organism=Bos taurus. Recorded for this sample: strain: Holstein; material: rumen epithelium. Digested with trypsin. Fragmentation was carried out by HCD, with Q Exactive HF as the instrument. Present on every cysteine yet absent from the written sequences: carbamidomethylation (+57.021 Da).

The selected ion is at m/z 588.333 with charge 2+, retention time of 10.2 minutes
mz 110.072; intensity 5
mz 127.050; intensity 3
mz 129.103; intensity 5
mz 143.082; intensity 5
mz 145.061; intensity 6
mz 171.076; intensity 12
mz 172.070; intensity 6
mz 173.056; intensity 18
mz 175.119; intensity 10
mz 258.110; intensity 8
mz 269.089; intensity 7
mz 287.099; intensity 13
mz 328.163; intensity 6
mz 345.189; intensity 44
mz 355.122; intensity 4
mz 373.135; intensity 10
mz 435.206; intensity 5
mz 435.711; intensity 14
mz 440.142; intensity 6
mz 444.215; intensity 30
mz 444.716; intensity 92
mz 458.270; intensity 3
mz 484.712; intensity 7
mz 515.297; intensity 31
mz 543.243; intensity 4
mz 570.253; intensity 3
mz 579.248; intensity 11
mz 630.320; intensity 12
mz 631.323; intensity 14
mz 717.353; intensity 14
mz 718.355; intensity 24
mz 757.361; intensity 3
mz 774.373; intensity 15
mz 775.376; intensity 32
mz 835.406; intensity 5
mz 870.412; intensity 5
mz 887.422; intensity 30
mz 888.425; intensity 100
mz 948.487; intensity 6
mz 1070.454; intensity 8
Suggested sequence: KVIYSQPNAR, 0.90
Modified residues: none | Molecular formula: C52H86N16O15 | Matched intensity: 4% | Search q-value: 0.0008 | Species: Bos taurus | Measured neutral mass: 1174.651 Da | Stretches of unproven order: K1-V2, Y4-A9
Matched peaks: y1 at 175.119 | y6-NH3(2+) at 328.163 | y7 at 835.406 | y8 at 948.487